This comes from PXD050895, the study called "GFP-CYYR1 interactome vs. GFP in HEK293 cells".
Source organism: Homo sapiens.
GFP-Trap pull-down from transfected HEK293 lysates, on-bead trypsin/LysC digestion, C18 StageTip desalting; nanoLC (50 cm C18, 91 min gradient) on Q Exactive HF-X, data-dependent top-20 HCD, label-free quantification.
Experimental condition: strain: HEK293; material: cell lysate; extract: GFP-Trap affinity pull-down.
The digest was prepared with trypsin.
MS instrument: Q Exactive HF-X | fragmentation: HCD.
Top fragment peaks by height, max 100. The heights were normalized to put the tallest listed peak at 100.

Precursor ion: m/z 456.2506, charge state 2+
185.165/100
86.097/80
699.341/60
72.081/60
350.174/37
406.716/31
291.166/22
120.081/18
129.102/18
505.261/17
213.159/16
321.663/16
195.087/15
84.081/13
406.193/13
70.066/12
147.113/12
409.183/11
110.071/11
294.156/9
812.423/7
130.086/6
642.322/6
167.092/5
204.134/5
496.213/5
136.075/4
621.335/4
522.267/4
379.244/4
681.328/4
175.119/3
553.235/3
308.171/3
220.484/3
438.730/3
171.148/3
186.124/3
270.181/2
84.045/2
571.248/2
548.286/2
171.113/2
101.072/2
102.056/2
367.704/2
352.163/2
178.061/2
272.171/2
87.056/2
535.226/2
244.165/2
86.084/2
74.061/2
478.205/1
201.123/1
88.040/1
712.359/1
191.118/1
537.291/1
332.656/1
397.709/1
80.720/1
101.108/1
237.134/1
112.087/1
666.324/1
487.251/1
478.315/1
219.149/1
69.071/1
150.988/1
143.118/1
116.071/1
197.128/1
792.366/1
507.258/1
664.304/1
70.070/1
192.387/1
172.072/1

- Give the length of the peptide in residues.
  Length: 9 residues.

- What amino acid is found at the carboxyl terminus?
  Lysine (K).

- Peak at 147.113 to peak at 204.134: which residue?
  A gap of 57.021 fits glycine (G), residue mass 57.021.

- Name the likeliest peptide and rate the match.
  1) VLGYGAFGK (0.85)
2) other (0.15)

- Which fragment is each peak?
  imm V at 72.081, imm K-NH3 at 84.081, imm L/I at 86.097, imm K at 101.108, imm F at 120.081, y1-H2O at 129.102, y1-NH3 at 130.086, imm Y at 136.075, LG-CO internal at 143.118, y1 at 147.113, LG internal at 171.113, a2 at 185.165, y2-H2O at 186.124, y2 at 204.134, b2 at 213.159, b3 at 270.181, y6++ at 321.663, y7++ at 350.174, y8++ at 406.716, y6 at 642.322, y7 at 699.341, y8 at 812.423

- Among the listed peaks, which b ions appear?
  b2 and b3.